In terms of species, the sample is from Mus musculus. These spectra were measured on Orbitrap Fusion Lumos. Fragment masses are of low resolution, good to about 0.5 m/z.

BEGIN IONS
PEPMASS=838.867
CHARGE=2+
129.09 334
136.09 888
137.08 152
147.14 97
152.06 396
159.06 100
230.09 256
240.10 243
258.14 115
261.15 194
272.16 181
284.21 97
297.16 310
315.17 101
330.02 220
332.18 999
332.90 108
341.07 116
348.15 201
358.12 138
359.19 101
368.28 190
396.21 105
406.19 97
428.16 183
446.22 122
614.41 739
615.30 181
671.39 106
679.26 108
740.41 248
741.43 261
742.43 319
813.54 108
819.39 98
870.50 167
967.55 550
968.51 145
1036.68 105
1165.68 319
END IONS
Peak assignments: 272.16 y2, 446.22 y4, 614.41 y6, 742.43 y7, 813.54 y8, 870.50 y9, 967.55 y10, 258.14 b2, 315.17 b3, 1036.68 y11-H3PO4, 1165.68 y12-H3PO4, 240.10 b2-H2O, 297.16 b3-H2O, 396.21 b4-H2O, 230.09 a2, 615.30 y6 13C, 968.51 y10 13C
Top hit: EQGVES(+79.97)PGAQPASSPR 0.99
Modified residues: phosphorylation on S6; Theoretical neutral mass: 1675.7203 Da; Cleavages seen: 9 of 15; Protein: Alpha-taxilin (Txlna, Q6PAM1); Protein positions: 510-525; Precursor neutral mass: 1675.719 Da